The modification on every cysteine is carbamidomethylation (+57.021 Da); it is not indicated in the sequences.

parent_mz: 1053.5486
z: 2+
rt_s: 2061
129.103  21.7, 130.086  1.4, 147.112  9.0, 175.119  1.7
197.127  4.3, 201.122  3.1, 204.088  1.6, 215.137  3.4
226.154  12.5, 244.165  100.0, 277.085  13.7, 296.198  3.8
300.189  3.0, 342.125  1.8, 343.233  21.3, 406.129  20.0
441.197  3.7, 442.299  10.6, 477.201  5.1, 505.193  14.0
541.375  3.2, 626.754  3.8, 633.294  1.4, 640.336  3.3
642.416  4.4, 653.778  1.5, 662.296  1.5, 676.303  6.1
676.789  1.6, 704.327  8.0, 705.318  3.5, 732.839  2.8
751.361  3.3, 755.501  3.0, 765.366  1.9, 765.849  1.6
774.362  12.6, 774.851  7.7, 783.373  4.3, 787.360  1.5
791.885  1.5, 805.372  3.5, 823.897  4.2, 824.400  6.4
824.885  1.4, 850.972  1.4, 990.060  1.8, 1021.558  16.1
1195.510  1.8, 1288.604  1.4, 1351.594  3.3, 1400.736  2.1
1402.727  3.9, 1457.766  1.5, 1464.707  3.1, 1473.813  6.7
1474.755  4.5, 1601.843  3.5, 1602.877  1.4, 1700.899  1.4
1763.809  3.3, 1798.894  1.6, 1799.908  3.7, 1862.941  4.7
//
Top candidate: M[Oxidation]EEVKATM[Oxidation]ENGVLTVVVPK
Probability: 99%
Modified residues: oxidation on M1 and oxidation on M8
Elemental formula: C90H156N22O31S2
Precursor mass error: +3.7 ppm
Matched intensity: 82%
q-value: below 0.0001
Neutral mass: 2105.083 Da
Fragment annotation: 244.165 = y2, 129.103 = y1-H2O, 343.233 = y3, 406.129 = b3, 505.193 = b4, 277.085 = b2, 774.362 = b14-H2O 2+, 226.154 = y2-H2O, 442.299 = y4, 147.112 = y1, 704.327 = b6, 774.851 = b14-NH3 2+, 1473.813 = y14, 824.400 = b15-NH3 2+, 676.303 = b12 2+, 477.201 = a4, 1862.941 = b17, 642.416 = y6, 783.373 = b14 2+, 197.127 = internal VP, 823.897 = b15-H2O 2+, 296.198 = internal VVP, 626.754 = b11 2+, 441.197 = b4-CH4SO, 805.372 = b7, 215.137 = internal LT, 1351.594 = b12, 541.375 = y5, 201.122 = internal TV, 300.189 = internal TVV, 755.501 = y7, 732.839 = b13 2+, 1195.510 = b10, 787.360 = b7-H2O, 633.294 = b5, 850.972 = y16 2+, 130.086 = y1-NH3

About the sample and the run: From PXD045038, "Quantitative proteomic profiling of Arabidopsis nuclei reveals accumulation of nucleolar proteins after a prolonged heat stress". The sample was prepared from Arabidopsis thaliana. The study asks how heat stress changes the nuclear proteome of Arabidopsis seedlings. Nuclei were isolated from 15-day-old Col-0 seedlings at 22 °C, after 37 °C for 4 h or 24 h, and after 24 h recovery at 22 °C, with three biological replicates each, and analysed by label-free quantification. Digestion enzyme: trypsin. Acquisition was done on Q Exactive Plus.